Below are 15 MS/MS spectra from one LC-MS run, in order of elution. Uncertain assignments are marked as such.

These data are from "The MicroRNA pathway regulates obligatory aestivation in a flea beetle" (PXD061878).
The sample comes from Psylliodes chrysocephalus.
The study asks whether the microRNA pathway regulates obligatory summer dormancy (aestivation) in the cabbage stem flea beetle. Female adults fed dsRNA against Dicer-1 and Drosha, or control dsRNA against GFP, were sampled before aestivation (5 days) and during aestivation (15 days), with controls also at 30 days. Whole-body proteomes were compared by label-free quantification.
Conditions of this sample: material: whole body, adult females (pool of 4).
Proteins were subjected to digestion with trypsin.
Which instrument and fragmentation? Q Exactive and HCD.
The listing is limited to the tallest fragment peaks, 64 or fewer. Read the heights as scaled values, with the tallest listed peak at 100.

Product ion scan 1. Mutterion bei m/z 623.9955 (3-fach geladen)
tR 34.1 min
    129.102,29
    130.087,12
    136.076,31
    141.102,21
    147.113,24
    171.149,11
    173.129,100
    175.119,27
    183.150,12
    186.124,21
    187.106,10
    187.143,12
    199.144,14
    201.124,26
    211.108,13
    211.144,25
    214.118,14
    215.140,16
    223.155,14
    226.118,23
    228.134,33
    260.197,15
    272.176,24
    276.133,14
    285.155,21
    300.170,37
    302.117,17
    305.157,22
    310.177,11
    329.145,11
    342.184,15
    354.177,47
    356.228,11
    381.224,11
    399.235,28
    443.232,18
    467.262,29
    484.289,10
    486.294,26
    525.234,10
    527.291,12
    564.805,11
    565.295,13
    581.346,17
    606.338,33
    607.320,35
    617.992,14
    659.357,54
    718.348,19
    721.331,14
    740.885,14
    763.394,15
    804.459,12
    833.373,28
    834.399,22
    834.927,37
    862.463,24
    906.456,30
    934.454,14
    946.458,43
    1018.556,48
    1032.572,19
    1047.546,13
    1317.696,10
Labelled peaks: [(129.102, "y1-H2O+"), (130.087, "y1-NH3+"), (147.113, "y1+"), (223.155, "a2+"), (260.197, "y2+"), (617.992, "precursor-NH3+++")]
Proposed peptide: HIQVHTGGGQNFVFSIK picked at isotope +1 (0.30); else HIQVHTGGGQN[Deamidated]FVFSIK (0.05); else something unlisted (0.65)

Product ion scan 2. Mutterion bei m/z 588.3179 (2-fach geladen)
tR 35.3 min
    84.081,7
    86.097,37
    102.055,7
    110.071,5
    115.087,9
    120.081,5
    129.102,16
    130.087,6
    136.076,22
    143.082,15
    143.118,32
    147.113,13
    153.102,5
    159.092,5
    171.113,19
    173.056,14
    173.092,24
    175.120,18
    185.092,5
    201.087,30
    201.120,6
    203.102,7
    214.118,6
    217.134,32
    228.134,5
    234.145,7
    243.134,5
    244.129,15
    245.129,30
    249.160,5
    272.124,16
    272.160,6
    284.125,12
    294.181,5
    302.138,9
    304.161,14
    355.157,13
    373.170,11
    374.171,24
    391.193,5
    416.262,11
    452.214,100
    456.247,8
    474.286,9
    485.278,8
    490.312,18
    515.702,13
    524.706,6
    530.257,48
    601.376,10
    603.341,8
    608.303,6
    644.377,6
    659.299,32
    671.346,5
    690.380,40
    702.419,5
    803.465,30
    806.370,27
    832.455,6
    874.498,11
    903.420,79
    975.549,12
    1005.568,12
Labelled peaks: [(86.097, "immonium L/I"), (102.055, "immonium E"), (173.092, "a2+"), (175.120, "y1+"), (201.087, "b2+"), (272.160, "internal AIS"), (284.125, "b3-H2O+"), (302.138, "b3+"), (304.161, "y2+"), (355.157, "b4-H2O+"), (373.170, "b4+"), (374.171, "y3-NH3+"), (391.193, "y3+"), (603.341, "y5+"), (690.380, "y6+"), (803.465, "y7+"), (874.498, "y8+"), (975.549, "y9+")]
Proposed peptide: AETAISLVST[Formyl]R (0.60); else AETAISLVS[Formyl]TR (0.25)

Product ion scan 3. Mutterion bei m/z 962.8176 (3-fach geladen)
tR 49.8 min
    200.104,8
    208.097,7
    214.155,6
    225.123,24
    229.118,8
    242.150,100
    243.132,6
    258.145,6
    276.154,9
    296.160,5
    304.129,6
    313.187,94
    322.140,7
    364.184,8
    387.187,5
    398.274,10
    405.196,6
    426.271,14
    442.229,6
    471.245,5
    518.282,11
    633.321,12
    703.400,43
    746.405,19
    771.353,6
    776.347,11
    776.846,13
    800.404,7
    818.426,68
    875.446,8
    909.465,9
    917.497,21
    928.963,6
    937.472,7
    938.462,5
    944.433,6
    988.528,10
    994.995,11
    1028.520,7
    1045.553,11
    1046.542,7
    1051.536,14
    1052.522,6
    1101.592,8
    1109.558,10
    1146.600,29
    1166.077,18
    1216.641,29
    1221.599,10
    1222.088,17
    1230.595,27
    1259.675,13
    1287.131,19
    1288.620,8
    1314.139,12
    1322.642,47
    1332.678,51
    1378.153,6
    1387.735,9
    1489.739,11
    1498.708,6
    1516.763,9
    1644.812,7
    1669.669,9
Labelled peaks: [(200.104, "internal QA"), (214.155, "a2+"), (225.123, "b2-NH3+"), (229.118, "internal DL"), (242.150, "b2+"), (243.132, "internal IE"), (258.145, "y2-H2O+"), (276.154, "y2+"), (296.160, "b3-NH3+"), (313.187, "b3+"), (387.187, "y3-H2O+"), (398.274, "a4+"), (405.196, "y3+"), (426.271, "b4+"), (442.229, "internal QAIE"), (518.282, "y4+"), (703.400, "y6+"), (800.404, "y7-H2O+"), (818.426, "y7+"), (917.497, "y8+"), (928.963, "y16-NH3++"), (937.472, "y16++"), (994.995, "y17++"), (1028.520, "y9-NH3+"), (1045.553, "y9+"), (1051.536, "y18++"), (1146.600, "y10+"), (1166.077, "y20++"), (1221.599, "y21-H2O++"), (1222.088, "y21-NH3++"), (1230.595, "y21++"), (1259.675, "y11+"), (1287.131, "y22++"), (1314.139, "y23-NH3++"), (1322.642, "y23++"), (1378.153, "y24-NH3++"), (1387.735, "y12+"), (1498.708, "b13+"), (1516.763, "y13+"), (1644.812, "y14+")]
Proposed peptide: IQAIENDLDQTQEQLTQVN[Deamidated]GKLEEK picked at isotope +1 (0.90)
Mods: deamidation on N19; Residues whose order the peaks leave open: I1-Q2, N6-D7, Q10-T11, G20-K21, E24-K25

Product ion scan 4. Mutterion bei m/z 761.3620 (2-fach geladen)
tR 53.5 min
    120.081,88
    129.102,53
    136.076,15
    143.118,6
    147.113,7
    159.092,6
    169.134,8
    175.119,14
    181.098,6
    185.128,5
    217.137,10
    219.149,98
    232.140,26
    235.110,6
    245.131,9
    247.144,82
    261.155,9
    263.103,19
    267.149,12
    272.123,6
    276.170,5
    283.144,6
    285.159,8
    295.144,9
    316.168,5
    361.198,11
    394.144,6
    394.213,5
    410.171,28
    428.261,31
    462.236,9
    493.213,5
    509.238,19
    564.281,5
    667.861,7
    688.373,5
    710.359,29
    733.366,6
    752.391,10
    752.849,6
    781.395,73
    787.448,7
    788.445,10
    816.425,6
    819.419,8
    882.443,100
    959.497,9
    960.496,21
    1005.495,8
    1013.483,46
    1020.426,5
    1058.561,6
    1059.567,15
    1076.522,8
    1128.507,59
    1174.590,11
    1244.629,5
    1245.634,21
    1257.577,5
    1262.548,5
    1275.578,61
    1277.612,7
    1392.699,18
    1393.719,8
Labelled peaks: [(120.081, "immonium F"), (175.119, "y1+"), (219.149, "a2+"), (232.140, "y2+"), (235.110, "internal FD-CO"), (247.144, "b2+"), (263.103, "internal FD"), (267.149, "internal FF-CO"), (295.144, "internal FF"), (394.144, "internal FDM"), (394.213, "b3+"), (410.171, "internal FFD"), (428.261, "y4+"), (509.238, "b4+"), (710.359, "y7+"), (752.849, "precursor-NH3++"), (781.395, "y8+"), (882.443, "y9+"), (1013.483, "y10+"), (1128.507, "y11+"), (1257.577, "y12-H2O+"), (1275.578, "y12+")]
Proposed peptide: VFFDMTAD[Dehydrated]GQPVGR (0.85); else something unlisted (0.15)
Mods: dehydration on D8; Residues whose order the peaks leave open: V1-F2, D8-Q10, P11-V12

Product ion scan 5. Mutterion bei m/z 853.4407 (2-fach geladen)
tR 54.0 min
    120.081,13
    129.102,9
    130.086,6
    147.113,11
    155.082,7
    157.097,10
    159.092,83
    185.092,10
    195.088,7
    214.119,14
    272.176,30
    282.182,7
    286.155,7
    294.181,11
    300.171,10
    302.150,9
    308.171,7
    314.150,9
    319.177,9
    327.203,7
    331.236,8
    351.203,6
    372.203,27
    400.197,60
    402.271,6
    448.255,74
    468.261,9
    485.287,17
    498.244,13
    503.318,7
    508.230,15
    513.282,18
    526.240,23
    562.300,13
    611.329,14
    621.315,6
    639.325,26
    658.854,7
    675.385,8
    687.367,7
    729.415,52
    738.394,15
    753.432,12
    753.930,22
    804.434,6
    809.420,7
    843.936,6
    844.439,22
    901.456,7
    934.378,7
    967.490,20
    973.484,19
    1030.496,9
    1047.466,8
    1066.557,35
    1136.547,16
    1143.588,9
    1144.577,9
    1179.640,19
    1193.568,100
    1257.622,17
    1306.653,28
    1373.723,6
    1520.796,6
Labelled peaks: [(120.081, "immonium F"), (129.102, "y1-H2O+"), (130.086, "y1-NH3+"), (147.113, "y1+"), (155.082, "internal PG"), (157.097, "a2+"), (185.092, "b2+"), (195.088, "internal GH"), (294.181, "y2+"), (302.150, "internal PFG"), (308.171, "internal GHI"), (314.150, "b3-H2O+"), (351.203, "y3+"), (448.255, "y4+"), (498.244, "a5+"), (508.230, "b5-H2O+"), (513.282, "internal HIVY"), (526.240, "b5+"), (562.300, "y5+"), (611.329, "a6+"), (621.315, "b6-H2O+"), (639.325, "b6+"), (658.854, "y11++"), (675.385, "y6+"), (687.367, "y12++"), (738.394, "b7+"), (809.420, "y14++"), (843.936, "precursor-H2O++"), (844.439, "precursor-H2O++ isotope"), (901.456, "b8+"), (967.490, "y8+"), (1030.496, "b9+"), (1066.557, "y9+"), (1143.588, "b10+"), (1179.640, "y10+"), (1257.622, "b11+"), (1373.723, "y12+"), (1520.796, "y13+")]
Proposed peptide: SPFGHIVYELNPGFK picked at isotope +1 (0.99)
Mods: none; Residues whose order the peaks leave open: none

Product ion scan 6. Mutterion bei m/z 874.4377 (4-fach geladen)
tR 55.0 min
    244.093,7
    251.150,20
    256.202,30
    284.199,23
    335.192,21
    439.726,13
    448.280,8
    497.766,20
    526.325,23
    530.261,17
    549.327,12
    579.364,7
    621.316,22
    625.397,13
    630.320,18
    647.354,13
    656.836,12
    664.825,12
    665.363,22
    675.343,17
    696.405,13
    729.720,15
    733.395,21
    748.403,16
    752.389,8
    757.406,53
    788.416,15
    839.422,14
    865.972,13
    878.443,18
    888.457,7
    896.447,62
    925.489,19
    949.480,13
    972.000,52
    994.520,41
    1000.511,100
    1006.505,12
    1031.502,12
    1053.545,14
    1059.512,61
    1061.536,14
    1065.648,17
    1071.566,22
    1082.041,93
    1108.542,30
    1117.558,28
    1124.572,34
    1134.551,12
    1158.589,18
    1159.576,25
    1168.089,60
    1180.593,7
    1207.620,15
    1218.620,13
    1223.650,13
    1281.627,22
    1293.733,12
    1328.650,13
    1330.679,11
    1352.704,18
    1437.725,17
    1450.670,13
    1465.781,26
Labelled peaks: [(251.150, "b2+"), (335.192, "y3+"), (439.726, "b9-H2O++"), (448.280, "y4+"), (497.766, "y9++"), (530.261, "b10++"), (549.327, "y5+"), (621.316, "b12-H2O++"), (630.320, "b12++"), (647.354, "b6-H2O+"), (656.836, "b13-H2O++"), (665.363, "b6+"), (696.405, "y6+"), (752.389, "b7+"), (839.422, "b8+"), (878.443, "b9-H2O+"), (896.447, "b9+"), (972.000, "y19++"), (994.520, "y9+"), (1000.511, "y20++"), (1059.512, "b10+"), (1082.041, "y21++"), (1108.542, "y22-H2O++"), (1117.558, "y22++"), (1158.589, "b11+"), (1159.576, "y23-NH3++"), (1168.089, "y23++"), (1180.593, "y11+"), (1281.627, "y12+"), (1330.679, "b13+"), (1437.725, "y14+")]
Proposed peptide: IHVDSISSGYVTAYGPGLTHGVTGEPSNFTISTK picked at isotope +2 (0.99)
Mods: none; Residues whose order the peaks leave open: I1-H2, V3-I6, P16-H20, G21-V22, G24-E25, P26-N28, S32-K34

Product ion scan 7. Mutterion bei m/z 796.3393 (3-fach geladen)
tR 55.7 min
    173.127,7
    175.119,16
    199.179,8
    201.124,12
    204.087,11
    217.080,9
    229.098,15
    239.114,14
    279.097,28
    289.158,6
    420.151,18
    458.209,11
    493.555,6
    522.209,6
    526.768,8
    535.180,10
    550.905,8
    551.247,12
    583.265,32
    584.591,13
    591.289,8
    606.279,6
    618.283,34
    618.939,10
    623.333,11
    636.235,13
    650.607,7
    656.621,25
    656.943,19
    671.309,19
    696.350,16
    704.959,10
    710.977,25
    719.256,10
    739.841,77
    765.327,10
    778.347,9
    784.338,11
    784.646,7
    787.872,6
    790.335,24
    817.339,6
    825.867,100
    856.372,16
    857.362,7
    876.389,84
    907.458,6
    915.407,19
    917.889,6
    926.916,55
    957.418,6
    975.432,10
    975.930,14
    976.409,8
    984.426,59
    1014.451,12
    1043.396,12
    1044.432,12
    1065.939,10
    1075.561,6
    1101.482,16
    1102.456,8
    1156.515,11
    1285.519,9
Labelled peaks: [(175.119, "y1+"), (217.080, "internal DT"), (229.098, "a2+"), (279.097, "internal YD"), (420.151, "b3+"), (526.768, "y8++"), (535.180, "b4+"), (591.289, "y9++"), (623.333, "y5+"), (636.235, "b5+"), (656.621, "y16+++"), (671.309, "y10++"), (710.977, "y17+++"), (739.841, "y11++"), (790.335, "precursor-H2O+++"), (817.339, "y13-NH3++"), (825.867, "y13++"), (876.389, "y14++"), (926.916, "y15++"), (975.432, "y16-H2O++"), (975.930, "y16-NH3++"), (984.426, "y16++"), (1065.939, "y17++")]
Proposed peptide: C[Pyro-carbamidomethyl]LYDTTGDHC[Carbamidomethyl]EIC[Carbamidomethyl]RPGFFR (0.70); else something unlisted (0.30)

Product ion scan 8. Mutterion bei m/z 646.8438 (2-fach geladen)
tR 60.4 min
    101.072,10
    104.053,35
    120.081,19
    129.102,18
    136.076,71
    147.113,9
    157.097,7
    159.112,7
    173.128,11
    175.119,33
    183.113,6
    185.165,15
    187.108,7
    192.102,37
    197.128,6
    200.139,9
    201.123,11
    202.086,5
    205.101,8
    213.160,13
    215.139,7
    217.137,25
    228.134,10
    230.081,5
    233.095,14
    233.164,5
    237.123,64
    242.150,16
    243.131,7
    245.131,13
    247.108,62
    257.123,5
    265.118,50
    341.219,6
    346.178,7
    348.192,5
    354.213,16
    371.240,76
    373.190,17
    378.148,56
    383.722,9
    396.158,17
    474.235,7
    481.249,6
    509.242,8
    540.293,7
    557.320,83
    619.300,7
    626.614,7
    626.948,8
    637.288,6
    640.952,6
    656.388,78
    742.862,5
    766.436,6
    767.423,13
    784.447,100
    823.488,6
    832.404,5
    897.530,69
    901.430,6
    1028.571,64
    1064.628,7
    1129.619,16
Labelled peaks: -
Proposed peptide: unassigned

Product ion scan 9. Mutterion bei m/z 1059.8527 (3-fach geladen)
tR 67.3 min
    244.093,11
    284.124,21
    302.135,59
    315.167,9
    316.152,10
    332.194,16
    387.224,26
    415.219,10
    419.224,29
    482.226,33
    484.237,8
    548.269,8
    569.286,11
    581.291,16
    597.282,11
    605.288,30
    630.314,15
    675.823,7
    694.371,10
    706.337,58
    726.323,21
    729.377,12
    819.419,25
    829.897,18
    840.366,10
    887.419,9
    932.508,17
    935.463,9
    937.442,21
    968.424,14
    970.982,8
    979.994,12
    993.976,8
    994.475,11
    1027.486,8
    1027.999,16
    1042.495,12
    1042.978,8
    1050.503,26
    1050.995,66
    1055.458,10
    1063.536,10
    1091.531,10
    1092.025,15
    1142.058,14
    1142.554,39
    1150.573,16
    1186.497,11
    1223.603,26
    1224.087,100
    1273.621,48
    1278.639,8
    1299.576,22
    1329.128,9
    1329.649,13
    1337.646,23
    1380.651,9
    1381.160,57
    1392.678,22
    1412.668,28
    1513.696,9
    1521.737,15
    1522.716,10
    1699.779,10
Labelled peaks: [(284.124, "b3-H2O+"), (302.135, "b3+"), (315.167, "internal SQV"), (316.152, "internal SDI"), (387.224, "a4+"), (415.219, "b4+"), (482.226, "y4+"), (484.237, "b5-H2O+"), (581.291, "y5+"), (630.314, "b6+"), (694.371, "y6+"), (729.377, "b7+"), (1027.999, "y18++"), (1092.025, "y19++"), (1142.554, "y20++"), (1224.087, "y21++"), (1273.621, "y22++"), (1329.128, "y23-NH3++"), (1337.646, "y23++"), (1381.160, "y24++")]
Proposed peptide: VSDISQVYTQN[Deamidated]AEMRPLGC[Carbamidomethyl]SMLLVGYDK picked at isotope +2 (0.70); else VSDISQVYTQ[Deamidated]NAEMRPLGC[Carbamidomethyl]SMLLVGYDK picked at isotope +2 (0.15); else VSDISQVYTQNAEMRPLGC[Carbamidomethyl]SMLLVGYDK picked at isotope +3 (0.05)

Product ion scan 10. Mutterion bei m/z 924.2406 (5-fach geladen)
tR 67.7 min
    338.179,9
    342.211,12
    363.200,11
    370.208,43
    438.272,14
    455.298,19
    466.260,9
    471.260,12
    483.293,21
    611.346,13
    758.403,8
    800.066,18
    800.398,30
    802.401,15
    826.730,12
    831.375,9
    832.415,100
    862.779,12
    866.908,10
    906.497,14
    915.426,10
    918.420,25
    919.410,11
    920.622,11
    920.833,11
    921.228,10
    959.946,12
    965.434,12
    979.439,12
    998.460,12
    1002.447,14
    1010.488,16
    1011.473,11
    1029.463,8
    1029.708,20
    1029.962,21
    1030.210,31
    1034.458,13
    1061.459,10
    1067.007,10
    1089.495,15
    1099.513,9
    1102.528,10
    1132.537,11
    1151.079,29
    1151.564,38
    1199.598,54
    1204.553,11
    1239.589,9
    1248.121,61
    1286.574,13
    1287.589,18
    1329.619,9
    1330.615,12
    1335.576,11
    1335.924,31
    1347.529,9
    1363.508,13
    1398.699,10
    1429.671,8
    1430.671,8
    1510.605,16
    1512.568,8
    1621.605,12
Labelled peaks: [(338.179, "y2+"), (342.211, "a4+"), (363.200, "internal PPPA"), (370.208, "b4+"), (455.298, "a5+"), (466.260, "b5-NH3+"), (483.293, "b5+"), (611.346, "b6+"), (758.403, "b7+"), (800.066, "y20+++"), (800.398, "y20+++ isotope"), (802.401, "y13++"), (831.375, "y6+"), (832.415, "y21+++"), (866.908, "y14++"), (918.420, "y7+"), (959.946, "y15++"), (979.439, "b17++"), (1010.488, "y16++"), (1067.007, "y17++"), (1102.528, "y18++"), (1132.537, "y9+"), (1151.079, "y19++"), (1199.598, "y20++"), (1204.553, "y30+++"), (1239.589, "y21-NH3++"), (1248.121, "y21++"), (1286.574, "y32+++"), (1329.619, "y22++"), (1429.671, "y24++")]
Proposed peptide: LGQALQFDMDLEC[Carbamidomethyl]HVEAYPPPAITWEKDDITLSNNQHYR picked at isotope +2 (0.99)
Mods: carbamidomethylation on C13; Residues whose order the peaks leave open: L1-A4, D8-M9, D10-V15, E16-A17, K27-I30, T31-L32, N34-H37, Y38-R39

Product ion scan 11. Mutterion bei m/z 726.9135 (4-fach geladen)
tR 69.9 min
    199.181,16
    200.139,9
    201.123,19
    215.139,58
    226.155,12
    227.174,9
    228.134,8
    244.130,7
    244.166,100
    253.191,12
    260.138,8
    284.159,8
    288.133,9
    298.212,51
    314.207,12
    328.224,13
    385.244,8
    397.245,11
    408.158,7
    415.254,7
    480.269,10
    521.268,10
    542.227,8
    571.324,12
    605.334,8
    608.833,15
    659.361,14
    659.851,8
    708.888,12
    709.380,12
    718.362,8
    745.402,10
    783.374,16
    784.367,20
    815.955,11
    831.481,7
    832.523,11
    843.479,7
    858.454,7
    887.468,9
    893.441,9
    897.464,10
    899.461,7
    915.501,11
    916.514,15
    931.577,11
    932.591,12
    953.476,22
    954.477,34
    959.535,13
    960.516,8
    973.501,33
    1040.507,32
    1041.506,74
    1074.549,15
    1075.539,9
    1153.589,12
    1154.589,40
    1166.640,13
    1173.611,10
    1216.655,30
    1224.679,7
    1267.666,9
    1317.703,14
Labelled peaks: [(215.139, "b2+"), (226.155, "y2-H2O+"), (244.166, "y2+"), (314.207, "internal ISL"), (328.224, "b3+"), (415.254, "internal ISLT"), (480.269, "b8++"), (571.324, "b10-H2O++"), (608.833, "y11++"), (659.361, "y12++"), (708.888, "y13++"), (815.955, "y15++"), (831.481, "b7+"), (959.535, "b8+"), (1216.655, "y11+"), (1317.703, "y12+")]
Proposed peptide: TLLFKNNQISLTLVTPFEGLSVKDPK picked at isotope +2 (0.90)
Mods: none; Residues whose order the peaks leave open: T1-L2, F4-N7, I9-L11, T12-L13, P16-D24, P25-K26

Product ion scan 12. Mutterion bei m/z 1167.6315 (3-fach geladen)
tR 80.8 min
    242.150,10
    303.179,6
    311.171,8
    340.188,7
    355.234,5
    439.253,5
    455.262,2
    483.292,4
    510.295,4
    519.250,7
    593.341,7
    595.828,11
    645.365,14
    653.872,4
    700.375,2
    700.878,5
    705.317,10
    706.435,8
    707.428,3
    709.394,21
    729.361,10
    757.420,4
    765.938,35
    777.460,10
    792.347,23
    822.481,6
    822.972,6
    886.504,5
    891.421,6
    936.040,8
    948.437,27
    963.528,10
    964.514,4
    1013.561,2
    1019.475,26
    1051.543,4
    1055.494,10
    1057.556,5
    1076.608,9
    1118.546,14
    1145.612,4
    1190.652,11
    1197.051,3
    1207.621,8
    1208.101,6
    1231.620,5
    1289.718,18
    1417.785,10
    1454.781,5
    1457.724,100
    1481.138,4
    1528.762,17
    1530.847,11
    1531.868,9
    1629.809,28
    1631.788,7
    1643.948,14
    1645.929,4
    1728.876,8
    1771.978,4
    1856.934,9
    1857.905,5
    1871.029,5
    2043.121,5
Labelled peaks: [(242.150, "internal QL"), (303.179, "y2+"), (340.188, "internal PEL"), (355.234, "internal QLI"), (439.253, "internal PELV"), (455.262, "internal LNVQ"), (483.292, "internal QLIQ"), (510.295, "internal PELVA"), (519.250, "y4+"), (593.341, "b6+"), (595.828, "b12++"), (645.365, "b13++"), (700.878, "b14-NH3++"), (705.317, "y6+"), (706.435, "b7+"), (709.394, "b14++"), (729.361, "y14++"), (757.420, "b15-NH3++"), (765.938, "b15++"), (777.460, "b8+"), (792.347, "y7+"), (822.481, "b16++"), (886.504, "b17++"), (891.421, "y8+"), (936.040, "b18++"), (948.437, "y9+"), (963.528, "b10+"), (1013.561, "b20-NH3++"), (1019.475, "y10+"), (1076.608, "b11+"), (1118.546, "y11+"), (1190.652, "b12+"), (1231.620, "y12+"), (1289.718, "b13+"), (1417.785, "b14+"), (1457.724, "y14+"), (1528.762, "y15+"), (1530.847, "b15+"), (1629.809, "y16+"), (1643.948, "b16+"), (1728.876, "y17+"), (1856.934, "y18+")]
Proposed peptide: SLLAHAIAGELNVQLIQVTAPELVAGVSGESEQR picked at isotope +1 (0.99)
Mods: none; Residues whose order the peaks leave open: S1-A6, G9-E10, P21-E22, G29-E30, S31-E32, Q33-R34

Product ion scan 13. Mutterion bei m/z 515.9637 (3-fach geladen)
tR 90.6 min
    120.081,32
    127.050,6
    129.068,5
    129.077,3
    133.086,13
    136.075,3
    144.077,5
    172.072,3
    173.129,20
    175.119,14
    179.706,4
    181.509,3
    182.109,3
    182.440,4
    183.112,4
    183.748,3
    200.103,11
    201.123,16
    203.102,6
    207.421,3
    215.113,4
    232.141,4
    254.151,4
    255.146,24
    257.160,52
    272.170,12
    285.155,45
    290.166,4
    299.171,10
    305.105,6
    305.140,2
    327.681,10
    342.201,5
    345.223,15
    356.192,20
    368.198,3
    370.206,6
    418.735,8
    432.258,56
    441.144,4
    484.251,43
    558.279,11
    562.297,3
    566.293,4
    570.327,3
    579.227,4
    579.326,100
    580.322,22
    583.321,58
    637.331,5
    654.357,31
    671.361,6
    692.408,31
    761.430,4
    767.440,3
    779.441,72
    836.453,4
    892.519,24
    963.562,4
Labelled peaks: [(120.081, "immonium F"), (144.077, "a1+"), (172.072, "b1+"), (173.129, "internal IS-CO"), (175.119, "y1+"), (183.112, "internal IS-H2O"), (200.103, "internal AQ"), (201.123, "internal IS"), (215.113, "y2-NH3+"), (232.141, "y2+"), (257.160, "a2+"), (285.155, "b2+"), (290.166, "y5++"), (299.171, "internal AQV"), (345.223, "y3+"), (356.192, "b3+"), (370.206, "internal AQVA"), (432.258, "y4+"), (484.251, "b4+"), (562.297, "y5-NH3+"), (566.293, "b5-NH3+"), (579.326, "y5+"), (583.321, "b5+"), (637.331, "b6-NH3+"), (654.357, "b6+"), (692.408, "y6+"), (761.430, "y7-H2O+"), (767.440, "b7+"), (779.441, "y7+"), (836.453, "b8-H2O+"), (892.519, "y8+"), (963.562, "y9+")]
Proposed peptide: [Carbamidomethyl]-NIAQVAISLFSLGR (0.85); else something unlisted (0.15)
Mods: carbamidomethylation on the N-terminus; Residues whose order the peaks leave open: none

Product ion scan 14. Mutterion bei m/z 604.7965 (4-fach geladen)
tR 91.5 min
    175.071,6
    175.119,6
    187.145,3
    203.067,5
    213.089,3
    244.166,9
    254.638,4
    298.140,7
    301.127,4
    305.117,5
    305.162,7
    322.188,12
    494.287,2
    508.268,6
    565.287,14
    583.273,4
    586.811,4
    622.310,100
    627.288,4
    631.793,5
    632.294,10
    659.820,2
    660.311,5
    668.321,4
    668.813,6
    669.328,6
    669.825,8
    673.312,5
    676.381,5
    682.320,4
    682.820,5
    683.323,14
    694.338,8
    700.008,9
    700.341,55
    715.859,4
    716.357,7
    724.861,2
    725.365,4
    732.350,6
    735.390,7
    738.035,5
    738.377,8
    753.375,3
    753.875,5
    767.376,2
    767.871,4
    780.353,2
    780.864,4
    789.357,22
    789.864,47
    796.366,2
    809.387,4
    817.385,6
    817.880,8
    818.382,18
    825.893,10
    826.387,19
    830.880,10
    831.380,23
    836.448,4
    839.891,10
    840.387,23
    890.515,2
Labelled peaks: -
Proposed peptide: unknown

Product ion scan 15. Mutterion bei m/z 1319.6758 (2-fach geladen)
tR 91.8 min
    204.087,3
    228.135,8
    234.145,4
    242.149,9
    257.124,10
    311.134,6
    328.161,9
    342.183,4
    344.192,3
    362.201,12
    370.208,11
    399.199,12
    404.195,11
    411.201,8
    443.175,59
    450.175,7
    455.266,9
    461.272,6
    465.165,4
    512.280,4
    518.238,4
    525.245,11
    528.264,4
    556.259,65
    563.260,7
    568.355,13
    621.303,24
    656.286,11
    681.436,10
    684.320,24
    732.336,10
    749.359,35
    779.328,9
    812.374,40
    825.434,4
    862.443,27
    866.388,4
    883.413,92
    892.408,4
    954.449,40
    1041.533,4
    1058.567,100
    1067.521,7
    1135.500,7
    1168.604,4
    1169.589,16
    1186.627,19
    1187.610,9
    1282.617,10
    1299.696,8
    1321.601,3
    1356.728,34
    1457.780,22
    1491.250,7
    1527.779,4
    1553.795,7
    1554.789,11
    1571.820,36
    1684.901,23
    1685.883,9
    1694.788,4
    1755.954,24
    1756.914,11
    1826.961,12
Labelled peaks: [(228.135, "internal LN"), (234.145, "y2+"), (242.149, "internal LQ"), (257.124, "internal QQ"), (328.161, "internal QQA"), (344.192, "y3-H2O+"), (362.201, "y3+"), (370.208, "internal LQQ"), (399.199, "internal QQAA"), (443.175, "b3+"), (461.272, "y4+"), (528.264, "a4+"), (556.259, "b4+"), (621.303, "y5+"), (684.320, "b5+"), (732.336, "y6-NH3+"), (749.359, "y6+"), (812.374, "b6+"), (862.443, "y7+"), (866.388, "b7-NH3+"), (883.413, "b7+"), (954.449, "b8+"), (1041.533, "y9-NH3+"), (1058.567, "y9+"), (1067.521, "b9+"), (1168.604, "y10-H2O+"), (1169.589, "y10-NH3+"), (1186.627, "y10+"), (1282.617, "b11+"), (1299.696, "y11+"), (1356.728, "y12+"), (1457.780, "y13+"), (1553.795, "y14-H2O+"), (1554.789, "y14-NH3+"), (1571.820, "y14+"), (1684.901, "y15+"), (1755.954, "y16+"), (1826.961, "y17+")]
Proposed peptide: C[Pyro-carbamidomethyl]LWLQQAALNTGLQPVIQC[Carbamidomethyl]VQSK (0.70); else something unlisted (0.30)